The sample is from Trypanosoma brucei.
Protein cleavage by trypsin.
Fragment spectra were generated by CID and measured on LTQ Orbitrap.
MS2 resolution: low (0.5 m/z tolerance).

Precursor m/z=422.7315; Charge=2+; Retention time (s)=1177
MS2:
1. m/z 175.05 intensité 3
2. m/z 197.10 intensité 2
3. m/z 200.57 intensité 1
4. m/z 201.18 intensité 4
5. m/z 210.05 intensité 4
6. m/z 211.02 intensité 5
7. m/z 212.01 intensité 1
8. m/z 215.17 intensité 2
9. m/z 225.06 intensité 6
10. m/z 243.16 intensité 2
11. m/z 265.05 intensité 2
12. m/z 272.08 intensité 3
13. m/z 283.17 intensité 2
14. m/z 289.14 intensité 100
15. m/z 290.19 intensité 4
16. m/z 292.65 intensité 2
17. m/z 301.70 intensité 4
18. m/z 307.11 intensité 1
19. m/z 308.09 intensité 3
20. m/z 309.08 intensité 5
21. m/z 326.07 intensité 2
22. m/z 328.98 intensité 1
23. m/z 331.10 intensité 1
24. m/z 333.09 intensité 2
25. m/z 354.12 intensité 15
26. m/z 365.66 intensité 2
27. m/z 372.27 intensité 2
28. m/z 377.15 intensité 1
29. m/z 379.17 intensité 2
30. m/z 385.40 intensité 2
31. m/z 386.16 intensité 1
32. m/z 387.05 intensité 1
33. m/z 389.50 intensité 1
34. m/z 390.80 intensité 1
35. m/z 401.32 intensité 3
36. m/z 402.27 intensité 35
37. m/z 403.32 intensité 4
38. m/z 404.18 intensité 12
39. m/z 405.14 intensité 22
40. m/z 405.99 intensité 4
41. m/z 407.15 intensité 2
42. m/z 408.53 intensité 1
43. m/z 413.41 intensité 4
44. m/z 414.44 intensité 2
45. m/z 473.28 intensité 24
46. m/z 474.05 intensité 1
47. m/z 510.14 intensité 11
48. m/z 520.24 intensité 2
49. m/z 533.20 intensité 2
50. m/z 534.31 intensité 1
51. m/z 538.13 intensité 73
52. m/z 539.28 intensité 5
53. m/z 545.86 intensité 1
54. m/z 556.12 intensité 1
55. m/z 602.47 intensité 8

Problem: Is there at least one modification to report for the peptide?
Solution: No, none to report.

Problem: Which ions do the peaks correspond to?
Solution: y1+ +R (175.05); y2+ +N (289.14); y3+ +I (402.27); y4+ +A (473.28); y5+ +E (602.47); y5++ (301.70); y2-NH3+ (272.08); b2-H2O+ (225.06); b3-H2O+ (354.12); a2+ (215.17); y3+ isotope (403.32)

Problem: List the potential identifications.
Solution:
1. ELEAINR (confidence 95%)

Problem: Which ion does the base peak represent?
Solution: Identity of m/z 289.14: y2+ - the last 2 residues (NR), charge 1+.

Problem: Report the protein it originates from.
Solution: ATP-dependent 6-phosphofructokinase (pfk, O15648), residues 469 to 475.

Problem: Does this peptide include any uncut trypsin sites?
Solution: No missed sites.